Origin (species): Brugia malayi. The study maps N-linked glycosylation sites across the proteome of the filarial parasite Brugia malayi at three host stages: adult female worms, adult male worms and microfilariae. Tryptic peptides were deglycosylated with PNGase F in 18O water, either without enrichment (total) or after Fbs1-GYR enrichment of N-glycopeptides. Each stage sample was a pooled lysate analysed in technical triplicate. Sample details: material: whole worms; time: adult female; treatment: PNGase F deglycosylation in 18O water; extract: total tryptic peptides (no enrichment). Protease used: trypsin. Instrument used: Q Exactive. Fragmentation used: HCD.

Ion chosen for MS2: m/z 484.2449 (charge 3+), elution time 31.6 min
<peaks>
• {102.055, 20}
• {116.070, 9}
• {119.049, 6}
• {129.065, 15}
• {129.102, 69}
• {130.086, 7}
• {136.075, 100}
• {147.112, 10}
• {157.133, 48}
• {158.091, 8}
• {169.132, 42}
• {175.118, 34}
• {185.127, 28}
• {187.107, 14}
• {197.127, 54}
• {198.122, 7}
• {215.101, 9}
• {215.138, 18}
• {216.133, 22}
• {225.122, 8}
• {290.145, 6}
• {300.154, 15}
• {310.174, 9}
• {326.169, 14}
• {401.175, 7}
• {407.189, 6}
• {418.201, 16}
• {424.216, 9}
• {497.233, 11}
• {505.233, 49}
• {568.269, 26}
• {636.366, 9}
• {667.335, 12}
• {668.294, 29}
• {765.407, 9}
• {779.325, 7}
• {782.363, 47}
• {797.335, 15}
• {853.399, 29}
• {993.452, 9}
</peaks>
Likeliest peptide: EISKPVEYSQDR
Assignment confidence: high, 99%
PTMs: none; Calculated monoisotopic mass: 1449.7100 Da; Explained intensity: 57%; Bond coverage: 7 of 11; From protein: Beta-lactamase domain-containing protein (Bm18095, A0A4E9F445); Species: Brugia malayi; Measured neutral mass: 1449.713 Da
Peak labels:
- Y immonium, 136.075
- int. PV, 197.127
- y4+, 505.233
- int. PV-CO, 169.132
- y1+, 175.118
- y5+, 668.294
- int. SK, 216.133
- a1+, 102.055
- a2+, 215.138
- y3+, 418.201
- y6+, 797.335
- int. PVE, 326.169
- y8++, 497.233
- b7-H2O+, 765.407
- y8+, 993.452
- b6-H2O+, 636.366
- y1-NH3+, 158.091
- b2-H2O+, 225.122
- y6-H2O+, 779.325
- int. SK-H2O, 198.122
- y3-NH3+, 401.175
- y2+, 290.145
Likely interfering peptide: IADVGSNYK, charge 2, m/z 483.75; its peaks: y1+ 147.112, b2+ 185.127, b3+ 300.154, y2+ 310.174, y3+ 424.216, y5+ 568.269, y6+ 667.335, y7+ 782.363, y8+ 853.399